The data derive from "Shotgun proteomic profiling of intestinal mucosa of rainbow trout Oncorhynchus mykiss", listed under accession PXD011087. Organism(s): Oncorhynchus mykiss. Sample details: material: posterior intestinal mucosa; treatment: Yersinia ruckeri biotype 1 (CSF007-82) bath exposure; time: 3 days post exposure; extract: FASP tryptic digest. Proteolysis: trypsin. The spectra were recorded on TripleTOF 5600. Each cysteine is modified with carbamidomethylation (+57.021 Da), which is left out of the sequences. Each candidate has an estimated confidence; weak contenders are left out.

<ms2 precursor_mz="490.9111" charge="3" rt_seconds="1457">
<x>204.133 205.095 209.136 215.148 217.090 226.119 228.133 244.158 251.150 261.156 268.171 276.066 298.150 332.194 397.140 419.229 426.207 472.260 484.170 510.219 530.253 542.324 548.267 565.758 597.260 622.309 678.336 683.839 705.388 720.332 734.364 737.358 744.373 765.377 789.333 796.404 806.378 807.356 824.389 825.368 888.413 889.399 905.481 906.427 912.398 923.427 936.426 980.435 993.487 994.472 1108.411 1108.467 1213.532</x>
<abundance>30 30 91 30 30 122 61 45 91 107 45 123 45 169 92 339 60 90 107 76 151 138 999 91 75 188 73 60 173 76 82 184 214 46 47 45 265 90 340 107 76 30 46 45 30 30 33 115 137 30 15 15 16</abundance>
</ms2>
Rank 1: NIIHGSDSVESANK
Estimated confidence: almost certain
Other possibilities: none found
Formula: C60H99N19O24
Precursor error: +0.3 ppm
Explained intensity: 53%
Species: Oncorhynchus mykiss
Observed mass: 1469.711 Da
Stretches of unproven order: N1-I2, H4-G5, S6-D7, N13-K14
Fragment assignments: 548.267 is y5, 824.389 is b8, 419.229 is y4, 806.378 is b8-H2O, 737.358 is b7, 332.194 is y3, 530.253 is y5-H2O, 261.156 is y2, 251.150 is IH internal, 565.758 is y11^2, 807.356 is b8-NH3, 734.364 is y7, 720.332 is b7-NH3, 228.133 is b2, 906.427 is b9-NH3, 936.426 is y9